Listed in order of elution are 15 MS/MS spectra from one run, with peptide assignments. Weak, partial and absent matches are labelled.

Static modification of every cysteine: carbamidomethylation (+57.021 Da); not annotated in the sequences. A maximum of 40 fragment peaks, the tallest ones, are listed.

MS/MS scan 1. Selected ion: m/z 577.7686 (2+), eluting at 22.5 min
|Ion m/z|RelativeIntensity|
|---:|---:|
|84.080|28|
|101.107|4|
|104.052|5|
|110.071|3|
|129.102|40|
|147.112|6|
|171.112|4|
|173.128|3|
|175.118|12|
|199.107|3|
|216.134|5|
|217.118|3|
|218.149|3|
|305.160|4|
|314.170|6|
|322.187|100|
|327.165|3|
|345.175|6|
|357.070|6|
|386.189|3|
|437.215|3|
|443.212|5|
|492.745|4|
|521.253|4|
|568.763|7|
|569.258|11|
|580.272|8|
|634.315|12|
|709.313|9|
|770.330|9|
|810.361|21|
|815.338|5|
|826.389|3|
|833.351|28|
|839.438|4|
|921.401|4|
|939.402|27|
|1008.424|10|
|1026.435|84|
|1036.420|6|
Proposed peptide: KSETEE(+14.02)DFR
Confidence in the match: 0.85
Molecular formula: C48H75N13O20
Intensity explained: 75%
Bonds covered: 8 of 8
Stretches of unproven order: none
Ions assigned:
175.118: y1 +R
322.187: y2 +F
437.215: y3 +D
580.272: y4 +E(+14.02)
709.313: y5 +E
810.361: y6 +T
939.402: y7 +E
1026.435: y8 +S
216.134: b2 +KS
345.175: b3 +E
833.351: b7
305.160: y2-17
921.401: y7-18
1008.424: y8-18
199.107: b2-17
327.165: b3-18
815.338: b7-18
101.107: a1
568.763: p-18^2+
569.258: p-17^2+
84.080: imm K-17

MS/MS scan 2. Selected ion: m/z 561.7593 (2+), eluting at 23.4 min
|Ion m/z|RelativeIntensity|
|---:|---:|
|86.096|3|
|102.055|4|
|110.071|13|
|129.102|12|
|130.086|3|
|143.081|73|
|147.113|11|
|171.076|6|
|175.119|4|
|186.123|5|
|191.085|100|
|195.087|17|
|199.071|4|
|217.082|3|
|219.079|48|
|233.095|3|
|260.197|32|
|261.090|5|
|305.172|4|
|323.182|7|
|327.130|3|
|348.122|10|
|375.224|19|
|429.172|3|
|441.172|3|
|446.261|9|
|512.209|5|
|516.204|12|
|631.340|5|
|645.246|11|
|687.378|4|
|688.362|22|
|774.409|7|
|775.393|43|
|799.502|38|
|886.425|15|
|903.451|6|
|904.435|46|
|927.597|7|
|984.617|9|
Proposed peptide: SMESGANAN(+0.98)LK
Confidence in the match: 0.99
Molecular formula: C44H75N13O19S
Intensity explained: 63%
Bonds covered: 8 of 10
Protein match: MotA/TolQ/ExbB proton channel family protein (CLI71_07610, A0A0H5B5E1)
Stretches of unproven order: S1-M2, A6-N7
Ions assigned:
147.113: y1 +K
260.197: y2 +L
375.224: y3 +N(+0.98)
446.261: y4 +A
631.340: y6 +AN
688.362: y7 +G
775.393: y8 +S
904.435: y9 +E
219.079: b2 +SM
348.122: b3 +E
129.102: y1-18
130.086: y1-17
886.425: y9-18
191.085: a2
199.071: internal ES-18
217.082: internal ES
233.095: internal ME-28
261.090: internal ME
86.096: imm L/I
102.055: imm E

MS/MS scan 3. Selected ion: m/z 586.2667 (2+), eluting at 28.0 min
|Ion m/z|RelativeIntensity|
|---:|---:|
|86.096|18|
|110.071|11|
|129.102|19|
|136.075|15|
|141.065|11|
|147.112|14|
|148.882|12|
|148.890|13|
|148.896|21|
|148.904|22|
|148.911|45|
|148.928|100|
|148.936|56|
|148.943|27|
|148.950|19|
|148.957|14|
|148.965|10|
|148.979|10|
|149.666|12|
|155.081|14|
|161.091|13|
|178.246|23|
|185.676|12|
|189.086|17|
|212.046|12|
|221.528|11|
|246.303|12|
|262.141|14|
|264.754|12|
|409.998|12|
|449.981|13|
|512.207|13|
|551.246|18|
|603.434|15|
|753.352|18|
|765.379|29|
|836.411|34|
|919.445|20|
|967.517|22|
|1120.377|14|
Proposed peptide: STM(+15.99)ATLSW(+15.99)DK
Confidence in the match: 0.75
Ions assigned:
147.112: y1 +K
262.141: y2 +D
551.246: y4 +SW(+15.99)
765.379: y6 +TL
836.411: y7 +A
189.086: b2 +ST
129.102: y1-18
919.445: y8-64
161.091: a2
86.096: imm L/I

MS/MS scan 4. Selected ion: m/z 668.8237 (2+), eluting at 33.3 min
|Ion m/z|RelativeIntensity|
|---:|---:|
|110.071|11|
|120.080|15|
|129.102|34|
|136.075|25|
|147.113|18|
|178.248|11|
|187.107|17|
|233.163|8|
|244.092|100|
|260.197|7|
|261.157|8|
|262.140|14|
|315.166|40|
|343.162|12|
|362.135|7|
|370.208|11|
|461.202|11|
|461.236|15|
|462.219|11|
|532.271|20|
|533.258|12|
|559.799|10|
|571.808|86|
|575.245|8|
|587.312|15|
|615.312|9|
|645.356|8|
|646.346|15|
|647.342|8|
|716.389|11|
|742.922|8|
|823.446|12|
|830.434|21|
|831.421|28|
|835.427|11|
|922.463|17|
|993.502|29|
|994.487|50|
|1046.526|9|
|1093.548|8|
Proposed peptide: AGDVYN(+0.98)ALAAENK
Confidence in the match: 0.95
Molecular formula: C57H89N15O22
Intensity explained: 49%
Bonds covered: 9 of 12
Stretches of unproven order: A1-D3, A10-E11
Ions assigned:
147.113: y1 +K
261.157: y2 +N
461.236: y4 +AE
532.271: y5 +A
645.356: y6 +L
716.389: y7 +A
831.421: y8 +N(+0.98)
994.487: y9 +Y
1093.548: y10 +V
244.092: b3 +AGD
343.162: b4 +V
129.102: y1-18
315.166: a4
136.075: imm Y

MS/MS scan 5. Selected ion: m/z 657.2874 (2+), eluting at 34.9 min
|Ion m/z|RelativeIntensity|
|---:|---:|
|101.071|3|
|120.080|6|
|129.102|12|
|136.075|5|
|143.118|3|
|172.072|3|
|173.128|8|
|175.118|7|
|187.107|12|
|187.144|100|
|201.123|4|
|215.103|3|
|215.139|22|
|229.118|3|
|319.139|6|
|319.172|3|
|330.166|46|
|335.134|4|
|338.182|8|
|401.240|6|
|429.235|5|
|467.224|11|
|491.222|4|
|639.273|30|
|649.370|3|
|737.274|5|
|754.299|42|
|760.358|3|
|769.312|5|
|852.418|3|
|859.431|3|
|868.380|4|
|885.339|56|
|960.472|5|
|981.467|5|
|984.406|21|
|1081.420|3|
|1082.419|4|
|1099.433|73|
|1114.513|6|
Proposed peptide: TIDVMN(+0.98)GDEYR
Confidence in the match: 0.99
Molecular formula: C54H84N14O22S
Intensity explained: 84%
Bonds covered: 8 of 10
Stretches of unproven order: T1-I2, G7-D8
Ions assigned:
175.118: y1 +R
338.182: y2 +Y
467.224: y3 +E
639.273: y5 +GD
754.299: y6 +N(+0.98)
885.339: y7 +M
984.406: y8 +V
1099.433: y9 +D
215.139: b2 +TI
330.166: b3 +D
429.235: b4 +V
737.274: y6-17
1081.420: y9-18
187.144: a2
401.240: a4
187.107: internal DV-28
201.123: internal ID-28
215.103: internal DV
229.118: internal ID
136.075: imm Y
1082.419: y9-18 isotope

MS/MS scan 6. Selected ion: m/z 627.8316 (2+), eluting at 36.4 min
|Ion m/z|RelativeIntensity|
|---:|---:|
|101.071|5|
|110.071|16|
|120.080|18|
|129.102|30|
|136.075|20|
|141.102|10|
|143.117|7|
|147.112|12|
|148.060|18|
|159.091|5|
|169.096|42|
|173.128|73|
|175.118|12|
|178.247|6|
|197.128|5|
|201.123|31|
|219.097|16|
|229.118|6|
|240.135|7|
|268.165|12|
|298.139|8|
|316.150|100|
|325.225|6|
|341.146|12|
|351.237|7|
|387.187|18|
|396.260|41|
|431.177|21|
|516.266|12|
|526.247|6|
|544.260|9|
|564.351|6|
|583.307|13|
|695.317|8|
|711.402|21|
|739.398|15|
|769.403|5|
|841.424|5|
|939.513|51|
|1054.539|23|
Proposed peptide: SLDDIKPVAPAE
Confidence in the match: 0.99
Molecular formula: C55H91N13O20
Intensity explained: 75%
Bonds covered: 10 of 11
Protein match: DUF5689 domain-containing protein (CTM62_01895, A0A2D3L4V1)
Stretches of unproven order: S1-L2
Ions assigned:
148.060: y1 +E
219.097: y2 +A
387.187: y4 +AP
583.307: y6 +PV
711.402: y7 +K
1054.539: y10 +DDI
201.123: b2 +SL
316.150: b3 +D
431.177: b4 +D
544.260: b5 +I
769.403: b7 +KP
939.513: b9 +VA
298.139: b3-18
526.247: b5-18
173.128: a2
516.266: a5
141.102: internal AP-28
169.096: internal AP
197.128: internal PV
229.118: internal LD
240.135: internal APA
268.165: internal PVA
325.225: internal KPV
396.260: internal KPVA

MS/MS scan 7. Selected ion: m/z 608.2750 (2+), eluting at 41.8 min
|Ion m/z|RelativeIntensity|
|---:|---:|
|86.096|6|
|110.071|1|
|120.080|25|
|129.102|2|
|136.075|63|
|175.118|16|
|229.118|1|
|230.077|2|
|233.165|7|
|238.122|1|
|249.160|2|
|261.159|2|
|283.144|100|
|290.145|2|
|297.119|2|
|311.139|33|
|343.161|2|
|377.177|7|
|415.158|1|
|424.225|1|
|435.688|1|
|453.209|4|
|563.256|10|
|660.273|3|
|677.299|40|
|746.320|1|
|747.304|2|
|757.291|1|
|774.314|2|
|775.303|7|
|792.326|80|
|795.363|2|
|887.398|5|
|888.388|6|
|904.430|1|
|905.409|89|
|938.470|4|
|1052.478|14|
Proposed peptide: YFLN(+0.98)NWSDR
Confidence in the match: 0.99
Molecular formula: C56H74N14O17
Intensity explained: 96%
Bonds covered: 8 of 8
Stretches of unproven order: none
Ions assigned:
175.118: y1 +R
290.145: y2 +D
377.177: y3 +S
563.256: y4 +W
677.299: y5 +N
792.326: y6 +N(+0.98)
905.409: y7 +L
453.209: y7^2+
1052.478: y8 +F
311.139: b2 +YF
424.225: b3 +L
660.273: y5-17
774.314: y6-18
775.303: y6-17
887.398: y7-18
888.388: y7-17
283.144: a2
229.118: internal LN(+0.98)
230.077: internal N(+0.98)N
233.165: internal FL-28
261.159: internal FL
343.161: internal LN(+0.98)N
86.096: imm L/I
120.080: imm F
136.075: imm Y

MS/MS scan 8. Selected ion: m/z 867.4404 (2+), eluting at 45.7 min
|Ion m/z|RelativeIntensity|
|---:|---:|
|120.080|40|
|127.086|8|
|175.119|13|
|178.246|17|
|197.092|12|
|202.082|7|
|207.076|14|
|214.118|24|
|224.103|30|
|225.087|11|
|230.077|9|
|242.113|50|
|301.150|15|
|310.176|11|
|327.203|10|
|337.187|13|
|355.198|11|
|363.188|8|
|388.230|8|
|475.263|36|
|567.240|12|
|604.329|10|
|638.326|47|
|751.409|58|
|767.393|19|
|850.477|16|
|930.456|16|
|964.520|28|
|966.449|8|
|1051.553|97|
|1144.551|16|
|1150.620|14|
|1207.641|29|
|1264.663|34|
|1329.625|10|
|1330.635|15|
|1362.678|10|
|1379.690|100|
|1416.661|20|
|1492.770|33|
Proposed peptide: IGFSGGAN(+0.98)VYYQLTDK
Confidence in the match: 0.75
Ions assigned:
363.188: y3 +TDK
604.329: y5 +QL
767.393: y6 +Y
930.456: y7 +Y
1144.551: y9 +N(+0.98)V
1329.625: y12 +GGA
1416.661: y13 +S
120.080: imm F
1330.635: y12 isotope

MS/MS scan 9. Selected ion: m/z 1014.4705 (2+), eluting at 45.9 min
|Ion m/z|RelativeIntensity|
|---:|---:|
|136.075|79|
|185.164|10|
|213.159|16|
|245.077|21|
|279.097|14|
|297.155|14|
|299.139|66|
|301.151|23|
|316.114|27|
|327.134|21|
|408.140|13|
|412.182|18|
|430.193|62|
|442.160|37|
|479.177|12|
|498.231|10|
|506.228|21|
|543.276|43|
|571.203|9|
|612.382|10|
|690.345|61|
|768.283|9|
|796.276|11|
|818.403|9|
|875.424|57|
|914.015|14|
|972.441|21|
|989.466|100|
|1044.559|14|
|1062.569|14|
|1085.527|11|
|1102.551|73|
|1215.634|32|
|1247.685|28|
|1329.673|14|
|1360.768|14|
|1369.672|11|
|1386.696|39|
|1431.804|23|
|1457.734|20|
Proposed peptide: YYDEAGNLINGQFIEN(-17.03)GK
Confidence in the match: 0.75
Ions assigned:
301.151: y3 +N(-17.03)GK
430.193: y4 +E
543.276: y5 +I
690.345: y6 +F
818.403: y7 +Q
875.424: y8 +G
989.466: y9 +N
1102.551: y10 +I
1215.634: y11 +L
1329.673: y12 +N
1386.696: y13 +G
1457.734: y14 +A
327.134: b2 +YY
442.160: b3 +D
571.203: b4 +E
412.182: y4-18
972.441: y9-17
1085.527: y10-17
1369.672: y13-17
796.276: b7-17
299.139: a2
245.077: internal DE
279.097: internal YD
316.114: internal DEA
408.140: internal YDE
479.177: internal YDEA
136.075: imm Y

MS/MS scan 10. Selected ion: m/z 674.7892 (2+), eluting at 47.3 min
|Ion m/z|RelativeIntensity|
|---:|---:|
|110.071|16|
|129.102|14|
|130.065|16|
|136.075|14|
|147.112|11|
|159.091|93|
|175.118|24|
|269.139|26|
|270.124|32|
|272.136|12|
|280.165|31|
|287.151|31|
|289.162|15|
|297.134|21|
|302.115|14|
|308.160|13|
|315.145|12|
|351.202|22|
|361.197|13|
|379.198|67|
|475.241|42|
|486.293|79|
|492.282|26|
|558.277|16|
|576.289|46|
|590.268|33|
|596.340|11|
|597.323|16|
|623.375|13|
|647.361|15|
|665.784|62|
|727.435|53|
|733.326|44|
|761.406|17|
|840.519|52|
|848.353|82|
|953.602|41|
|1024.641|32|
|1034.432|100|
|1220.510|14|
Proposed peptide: QWWDE(+14.02)DWNR
Confidence in the match: 0.90
Molecular formula: C62H77N17O18
Intensity explained: 46%
Bonds covered: 8 of 8
Stretches of unproven order: none
Ions assigned:
175.118: y1 +R
289.162: y2 +N
475.241: y3 +W
590.268: y4 +D
733.326: y5 +E(+14.02)
848.353: y6 +D
1034.432: y7 +W
1220.510: y8 +W
315.145: b2 +QW
272.136: y2-17
297.134: b2-18
287.151: a2
665.784: p-18^2+
302.115: internal WD
159.091: imm W

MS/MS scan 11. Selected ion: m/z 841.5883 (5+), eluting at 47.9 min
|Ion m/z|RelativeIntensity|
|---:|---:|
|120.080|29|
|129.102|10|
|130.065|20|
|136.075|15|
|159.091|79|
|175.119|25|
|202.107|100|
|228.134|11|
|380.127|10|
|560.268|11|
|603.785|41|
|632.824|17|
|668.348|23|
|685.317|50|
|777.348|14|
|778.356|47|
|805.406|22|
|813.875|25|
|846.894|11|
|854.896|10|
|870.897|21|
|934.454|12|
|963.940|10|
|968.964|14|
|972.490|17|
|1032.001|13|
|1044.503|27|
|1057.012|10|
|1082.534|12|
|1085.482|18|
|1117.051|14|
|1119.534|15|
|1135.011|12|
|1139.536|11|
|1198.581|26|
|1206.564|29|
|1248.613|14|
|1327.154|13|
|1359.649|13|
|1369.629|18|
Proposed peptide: KHSVATNSFWSNW(+15.99)FVQVGADWNAWYSGQEHGAHLDR
Confidence in the match: 0.30
Alternative assignments: KHSVATNSFW(+15.99)SNWFVQVGADWNAWYSGQEHGAHLDR, 0.10
The site of the modification is ambiguous.
Ions assigned for the first candidate:
175.119: y1 +R
668.348: y6
805.406: y7 +H
934.454: y8 +E
1119.534: y10 +GQ
560.268: y10^2+
1206.564: y11 +S
603.785: y11^2+
1369.629: y12 +Y
685.317: y12^2+
778.356: y13^2+ +W
813.875: y14^2+ +A
870.897: y15^2+ +N
963.940: y16^2+ +W
1085.482: y19^2+ +GAD
1135.011: y20^2+ +V
972.490: b9
1359.649: b12 +WSN
854.896: b14^2+ +W(+15.99)F
1139.536: b20^2+
1044.503: y9-18
228.134: internal VQ
120.080: imm F
136.075: imm Y
159.091: imm W

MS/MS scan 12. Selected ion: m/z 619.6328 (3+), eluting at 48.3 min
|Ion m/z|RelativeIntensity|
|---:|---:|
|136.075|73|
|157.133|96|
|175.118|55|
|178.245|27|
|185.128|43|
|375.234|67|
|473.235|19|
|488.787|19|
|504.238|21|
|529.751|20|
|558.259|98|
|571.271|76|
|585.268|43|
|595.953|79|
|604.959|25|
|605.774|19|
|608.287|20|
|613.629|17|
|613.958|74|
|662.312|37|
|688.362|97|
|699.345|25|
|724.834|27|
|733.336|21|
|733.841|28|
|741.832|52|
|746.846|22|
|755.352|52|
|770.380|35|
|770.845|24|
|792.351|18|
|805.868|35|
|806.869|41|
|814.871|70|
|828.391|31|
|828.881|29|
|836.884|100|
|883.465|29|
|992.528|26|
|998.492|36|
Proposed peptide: ALYWLEVGAQPTDTVR with a calcium ion in place of two protons (+37.947 Da) (unlocalised)
Confidence in the match: 0.40
Ions assigned:
175.118: y1 +R
375.234: y3 +TV
688.362: y6 +PTD
605.774: y11^2+
662.312: y12^2+ +L
755.352: y13^2+ +W
836.884: y14^2+ +Y
558.259: y14^3+
595.953: y15^3+ +L
185.128: b2 +AL
473.235: y4-17
746.846: y13-17^2+
157.133: a2
613.629: p-18^3+
613.958: p-17^3+
136.075: imm Y

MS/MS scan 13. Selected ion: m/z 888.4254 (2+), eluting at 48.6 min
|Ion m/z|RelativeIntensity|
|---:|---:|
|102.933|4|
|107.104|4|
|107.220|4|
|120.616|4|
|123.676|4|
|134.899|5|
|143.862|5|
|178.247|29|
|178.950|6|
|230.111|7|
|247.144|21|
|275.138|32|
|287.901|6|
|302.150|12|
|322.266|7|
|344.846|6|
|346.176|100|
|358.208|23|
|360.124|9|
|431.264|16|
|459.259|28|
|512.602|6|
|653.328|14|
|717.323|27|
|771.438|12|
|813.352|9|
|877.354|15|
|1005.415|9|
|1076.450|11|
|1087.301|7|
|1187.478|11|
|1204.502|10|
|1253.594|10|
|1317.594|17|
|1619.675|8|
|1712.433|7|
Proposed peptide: (+26.02)-TFAIIQAQCPM(+15.99)DPNK
Confidence in the match: 0.85
Intensity explained: 74%
Bonds covered: 9 of 14
Stretches of unproven order: T1-F2, P10-D12, P13-K15
Ions assigned:
358.208: y3 +PNK
717.323: y6 +PM(+15.99)D
877.354: y7 +C
1005.415: y8 +Q
1076.450: y9 +A
1204.502: y10 +Q
1317.594: y11 +I
275.138: b2 +(+26.02)-TF
346.176: b3 +A
459.259: b4 +I
771.438: b7 +IQA
653.328: y6-64
813.352: y7-64
1187.478: y10-17
1253.594: y11-64
247.144: a2
431.264: a4
360.124: internal PM(+15.99)D

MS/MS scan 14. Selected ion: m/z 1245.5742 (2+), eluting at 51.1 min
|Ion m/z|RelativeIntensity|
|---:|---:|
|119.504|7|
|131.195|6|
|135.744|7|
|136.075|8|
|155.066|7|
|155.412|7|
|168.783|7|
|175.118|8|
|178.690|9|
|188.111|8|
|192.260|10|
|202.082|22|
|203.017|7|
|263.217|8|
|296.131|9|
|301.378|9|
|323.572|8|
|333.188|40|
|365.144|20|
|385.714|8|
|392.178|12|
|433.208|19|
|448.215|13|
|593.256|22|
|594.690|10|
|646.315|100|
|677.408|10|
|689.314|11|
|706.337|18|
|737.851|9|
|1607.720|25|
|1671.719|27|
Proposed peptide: SNYIDLIGGGSLTM(+15.99)QYDPTN(+0.98)GTR
Confidence in the match: 0.90
Molecular formula: C105H164N28O40S
Intensity explained: 67%
Bonds covered: 9 of 22
Stretches of unproven order: S1-N2, I4-D5, G8-D17, P18-T19, G21-T22
Ions assigned:
175.118: y1 +R
333.188: y3 +GT
448.215: y4 +N(+0.98)
646.315: y6 +PT
1671.719: y16
202.082: b2 +SN
365.144: b3 +Y
593.256: b5 +ID
706.337: b6 +L
1607.720: y16-64
689.314: b6-17
392.178: internal YID
136.075: imm Y

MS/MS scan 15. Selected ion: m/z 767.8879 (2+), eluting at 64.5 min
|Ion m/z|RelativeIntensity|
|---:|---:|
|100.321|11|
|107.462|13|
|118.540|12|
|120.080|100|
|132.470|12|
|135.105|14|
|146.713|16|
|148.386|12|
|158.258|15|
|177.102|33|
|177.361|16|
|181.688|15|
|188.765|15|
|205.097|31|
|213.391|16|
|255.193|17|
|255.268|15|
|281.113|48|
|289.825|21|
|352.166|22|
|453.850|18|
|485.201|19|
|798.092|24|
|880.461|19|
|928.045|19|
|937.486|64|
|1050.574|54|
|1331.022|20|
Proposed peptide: HFPNSLLAGIFGFD
Confidence in the match: 0.80
Ions assigned:
281.113: y2 +FD
485.201: y4 +FG
880.461: b8
937.486: b9 +G
1050.574: b10 +I
177.102: internal FG-28
205.097: internal FG
352.166: internal FGF
120.080: imm F

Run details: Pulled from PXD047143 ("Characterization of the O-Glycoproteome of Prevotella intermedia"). This one is from Prevotella intermedia ATCC 25611 = DSM 20706. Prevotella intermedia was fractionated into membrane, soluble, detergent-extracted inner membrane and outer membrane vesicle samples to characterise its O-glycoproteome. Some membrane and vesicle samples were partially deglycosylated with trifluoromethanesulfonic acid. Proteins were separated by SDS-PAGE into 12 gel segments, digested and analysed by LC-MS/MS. The sample: strain: ATCC 25611. Digestion was done with trypsin. Acquisition instrument: Orbitrap Fusion Lumos.